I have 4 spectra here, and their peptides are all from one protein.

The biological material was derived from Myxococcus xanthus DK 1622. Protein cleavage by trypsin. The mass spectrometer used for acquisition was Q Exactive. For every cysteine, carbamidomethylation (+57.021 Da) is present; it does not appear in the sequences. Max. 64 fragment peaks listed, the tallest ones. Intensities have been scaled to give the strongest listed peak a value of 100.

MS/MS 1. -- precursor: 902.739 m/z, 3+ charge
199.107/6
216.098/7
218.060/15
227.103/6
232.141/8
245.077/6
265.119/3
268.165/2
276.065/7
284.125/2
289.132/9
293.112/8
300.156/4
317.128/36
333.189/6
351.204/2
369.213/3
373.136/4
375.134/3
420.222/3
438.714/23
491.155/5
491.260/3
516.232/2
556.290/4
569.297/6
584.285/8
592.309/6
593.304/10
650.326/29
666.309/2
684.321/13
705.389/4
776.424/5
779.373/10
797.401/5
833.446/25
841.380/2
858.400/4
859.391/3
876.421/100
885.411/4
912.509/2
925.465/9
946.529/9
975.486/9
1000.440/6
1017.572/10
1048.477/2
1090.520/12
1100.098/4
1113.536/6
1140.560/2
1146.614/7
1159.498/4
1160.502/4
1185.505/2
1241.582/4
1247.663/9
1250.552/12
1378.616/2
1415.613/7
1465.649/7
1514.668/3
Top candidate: CGVPGLTAEDIQSQCDVPEGPYTGR [99%]
Assignments: 876.421 = y8, 317.128 = b3, 650.326 = y6, 438.714 = y8++, 218.060 = b2, 1250.552 = y11, 1090.520 = y10, 779.373 = y7, 593.304 = y5, 289.132 = a3, 975.486 = y9, 584.285 = b6, 232.141 = y2, 216.098 = internal QS, 276.065 = internal CD, 1465.649 = y13, 227.103 = internal PE, 1113.536 = b11, 333.189 = y3, 1000.440 = b10, 199.107 = internal PE-CO, 569.297 = internal PGLTAE, 245.077 = internal ED, 491.155 = internal SQCD, 885.411 = b9, 1241.582 = b12, 556.290 = a6, 265.119 = internal YT, 375.134 = internal CDV, 859.391 = y8-NH3, 369.213 = internal PGLT, 268.165 = internal PGL, 1378.616 = y12, 284.125 = internal PEG

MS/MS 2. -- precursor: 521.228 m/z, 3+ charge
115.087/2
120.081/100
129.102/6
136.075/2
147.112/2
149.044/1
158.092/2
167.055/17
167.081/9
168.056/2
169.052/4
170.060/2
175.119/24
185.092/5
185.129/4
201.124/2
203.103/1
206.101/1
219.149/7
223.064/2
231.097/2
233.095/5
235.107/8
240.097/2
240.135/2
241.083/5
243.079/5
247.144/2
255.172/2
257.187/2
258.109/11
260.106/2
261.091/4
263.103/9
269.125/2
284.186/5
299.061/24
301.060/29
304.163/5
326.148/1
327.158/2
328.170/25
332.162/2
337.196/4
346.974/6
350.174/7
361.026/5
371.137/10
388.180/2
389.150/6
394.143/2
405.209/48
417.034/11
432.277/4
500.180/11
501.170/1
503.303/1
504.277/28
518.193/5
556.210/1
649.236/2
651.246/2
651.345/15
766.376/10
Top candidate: EMQEMFDFVTER [99%]
Assignments: 120.081 = imm(F), 405.209 = y3, 504.277 = y4, 175.119 = y1, 651.345 = y5, 258.109 = internal QE, 500.180 = b4-H2O, 371.137 = b3-H2O, 766.376 = y6, 263.103 = internal FD, 235.107 = internal FD-CO, 219.149 = internal FV-CO, 389.150 = b3, 243.079 = b2-H2O, 304.163 = y2, 518.193 = b4, 233.095 = a2, 261.091 = b2, 394.143 = internal MFD, 231.097 = internal TE, 260.106 = internal MQ, 649.236 = b5, 247.144 = internal FV, 201.124 = internal VT, 240.097 = internal QE-H2O, 388.180 = y3-NH3, 158.092 = y1-NH3, 203.103 = internal TE-CO, 501.170 = b4-NH3

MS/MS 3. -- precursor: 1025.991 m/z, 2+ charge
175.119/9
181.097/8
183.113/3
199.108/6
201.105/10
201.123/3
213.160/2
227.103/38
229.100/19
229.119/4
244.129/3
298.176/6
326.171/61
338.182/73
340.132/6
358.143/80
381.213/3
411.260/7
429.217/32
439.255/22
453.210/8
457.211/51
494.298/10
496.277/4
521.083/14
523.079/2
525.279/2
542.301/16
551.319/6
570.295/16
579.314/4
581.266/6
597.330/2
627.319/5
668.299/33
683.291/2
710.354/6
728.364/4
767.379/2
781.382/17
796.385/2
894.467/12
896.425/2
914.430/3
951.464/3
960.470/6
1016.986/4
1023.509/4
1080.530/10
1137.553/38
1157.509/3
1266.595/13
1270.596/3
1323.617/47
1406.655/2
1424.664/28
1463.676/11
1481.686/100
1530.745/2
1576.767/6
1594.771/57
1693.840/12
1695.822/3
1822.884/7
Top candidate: MPEVLGTGEGGEIISQDYR [99%]
Assignments: 1481.686 = y14, 358.143 = b3, 338.182 = y2, 326.171 = internal PEV, 1594.771 = y15, 457.211 = b4, 1323.617 = y12, 227.103 = internal PE, 1137.553 = y10, 668.299 = y5, 429.217 = a4, 1424.664 = y13, 439.255 = internal PEVL, 229.100 = b2, 781.382 = y6, 570.295 = b5, 542.301 = a5, 1266.595 = y11, 1693.840 = y16, 894.467 = y7, 1463.676 = y14-H2O, 1080.530 = y9, 201.105 = a2, 175.119 = y1, 453.210 = y3, 1822.884 = y17, 340.132 = b3-H2O, 960.470 = y18++, 199.108 = internal PE-CO, 710.354 = b7-H2O, 581.266 = y4, 1576.767 = y15-H2O, 627.319 = b6, 1023.509 = y8, 1016.986 = precursor-H2O++, 496.277 = internal PEVLG, 728.364 = b7, 229.119 = internal EV, 914.430 = b9, 951.464 = y18-H2O++, 183.113 = internal IS-H2O, 1157.509 = b12, 201.123 = internal IS, 1270.596 = b13, 896.425 = b9-H2O, 213.160 = internal VL, 767.379 = b8-H2O, 1406.655 = y13-H2O

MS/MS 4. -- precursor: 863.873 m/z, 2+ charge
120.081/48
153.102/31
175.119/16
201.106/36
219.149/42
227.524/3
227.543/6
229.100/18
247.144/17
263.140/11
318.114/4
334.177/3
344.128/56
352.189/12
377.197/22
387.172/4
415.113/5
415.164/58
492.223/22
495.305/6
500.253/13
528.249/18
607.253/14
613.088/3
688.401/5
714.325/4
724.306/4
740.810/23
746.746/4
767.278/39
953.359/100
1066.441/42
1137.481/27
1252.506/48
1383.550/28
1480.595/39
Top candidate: VFPMDALWCDDAMR [99%]
Assignments: 953.359 = y7, 415.164 = internal PMDA, 344.128 = internal PMD, 1252.506 = y10, 120.081 = imm(F), 1066.441 = y8, 219.149 = a2, 767.278 = y6, 1480.595 = y12, 201.106 = internal PM-CO, 1383.550 = y11, 1137.481 = y9, 740.810 = y12++, 492.223 = y4, 377.197 = y3, 528.249 = internal PMDAL, 229.100 = internal PM, 247.144 = b2, 175.119 = y1, 607.253 = y5, 714.325 = internal PMDALW, 318.114 = internal MDA

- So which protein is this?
  5'-nucleotidase family protein (MXAN_2661, Q1D8Z3).

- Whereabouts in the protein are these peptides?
  MPEVLGTGEGGEIISQDYR (343-361), VFPMDALWCDDAMR (362-375), EMQEMFDFVTER (511-522), CGVPGLTAEDIQSQCDVPEGPYTGR (723-747).

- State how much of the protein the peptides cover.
  Residue count: 70 covered of 794 total (9%).